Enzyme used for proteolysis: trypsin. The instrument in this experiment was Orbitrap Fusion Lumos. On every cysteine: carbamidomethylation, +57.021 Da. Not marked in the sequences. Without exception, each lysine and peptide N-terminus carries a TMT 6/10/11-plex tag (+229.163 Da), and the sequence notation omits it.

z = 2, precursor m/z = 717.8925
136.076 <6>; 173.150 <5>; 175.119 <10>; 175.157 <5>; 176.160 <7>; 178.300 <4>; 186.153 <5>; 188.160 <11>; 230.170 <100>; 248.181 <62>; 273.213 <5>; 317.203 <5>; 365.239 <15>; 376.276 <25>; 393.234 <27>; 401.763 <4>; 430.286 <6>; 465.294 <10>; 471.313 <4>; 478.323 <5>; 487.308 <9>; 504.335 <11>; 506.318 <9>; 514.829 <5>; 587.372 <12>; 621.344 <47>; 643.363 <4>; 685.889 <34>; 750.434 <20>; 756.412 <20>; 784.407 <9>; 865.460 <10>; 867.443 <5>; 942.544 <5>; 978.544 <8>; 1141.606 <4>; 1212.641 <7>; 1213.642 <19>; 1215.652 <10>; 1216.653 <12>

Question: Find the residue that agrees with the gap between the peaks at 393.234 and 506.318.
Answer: Gap 113.084: leucine or isoleucine (L/I), residue mass 113.084.

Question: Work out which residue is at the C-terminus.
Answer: It is lysine (K).

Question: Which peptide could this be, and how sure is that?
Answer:
#1 YLDYM(+15.99)QK, 99%

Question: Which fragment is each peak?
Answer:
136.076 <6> [immonium Y]; 173.150 <5> [?]; 175.119 <10> [?]; 175.157 <5> [?]; 176.160 <7> [?]; 178.300 <4> [?]; 186.153 <5> [?]; 188.160 <11> [?]; 230.170 <100> [cleaved tag]; 248.181 <62> [?]; 273.213 <5> [?]; 317.203 <5> [?]; 365.239 <15> [a1]; 376.276 <25> [y1]; 393.234 <27> [b1]; 401.763 <4> [?]; 430.286 <6> [?]; 465.294 <10> [?]; 471.313 <4> [?]; 478.323 <5> [a2]; 487.308 <9> [y2-NH3]; 504.335 <11> [y2]; 506.318 <9> [b2]; 514.829 <5> [?]; 587.372 <12> [y3-CH4SO]; 621.344 <47> [b3]; 643.363 <4> [?]; 685.889 <34> [precursor-CH4SO(2+)]; 750.434 <20> [y4-CH4SO]; 756.412 <20> [a4]; 784.407 <9> [b4]; 865.460 <10> [y5-CH4SO]; 867.443 <5> [b5-CH4SO]; 942.544 <5> [?]; 978.544 <8> [y6-CH4SO]; 1141.606 <4> [?]; 1212.641 <7> [?]; 1213.642 <19> [?]; 1215.652 <10> [?]; 1216.653 <12> [?]

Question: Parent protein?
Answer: Serine beta-lactamase-like protein LACTB, mitochondrial (Lactb, Q9EP89), residues 347 to 353.

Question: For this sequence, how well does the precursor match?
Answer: m/z calculated: 717.8888. Resulting error: +5.2 ppm.